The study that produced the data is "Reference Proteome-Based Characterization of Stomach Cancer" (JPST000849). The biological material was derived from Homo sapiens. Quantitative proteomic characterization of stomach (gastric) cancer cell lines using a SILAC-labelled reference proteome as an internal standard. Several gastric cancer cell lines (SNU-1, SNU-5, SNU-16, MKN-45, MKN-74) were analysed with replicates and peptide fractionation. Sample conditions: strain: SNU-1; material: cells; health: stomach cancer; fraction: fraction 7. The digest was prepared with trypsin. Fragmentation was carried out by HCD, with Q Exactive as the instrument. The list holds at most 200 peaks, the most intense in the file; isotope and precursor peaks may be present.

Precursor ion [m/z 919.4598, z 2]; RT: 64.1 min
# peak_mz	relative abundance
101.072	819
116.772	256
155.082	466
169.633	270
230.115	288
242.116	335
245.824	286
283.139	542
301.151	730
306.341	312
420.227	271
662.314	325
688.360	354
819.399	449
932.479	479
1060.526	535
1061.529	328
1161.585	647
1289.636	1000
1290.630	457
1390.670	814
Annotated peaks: 688.360 [y6], 819.399 [y7], 932.479 [y8], 1060.526 [y10], 1161.585 [y11], 1289.636 [y13], 1390.670 [y14], 301.151 [b3], 155.082 [b2-H2O], 283.139 [b3-H2O], 101.072 [Imm-Q], 1061.529 [y10 13C], 1290.630 [y13 13C]
Match: ATQFTGATGAIMTTETTK[Label:13C(6)15N(2)] - 90%
Error: +1.7 ppm
Bond coverage: 8 of 17
Source protein: Desmoglein-2 (DSG2, Q14126)
Protein's organism: Homo sapiens
Order not fixed by the main ion series: A1-Q3, G6-A7, G9-A10, T13-K18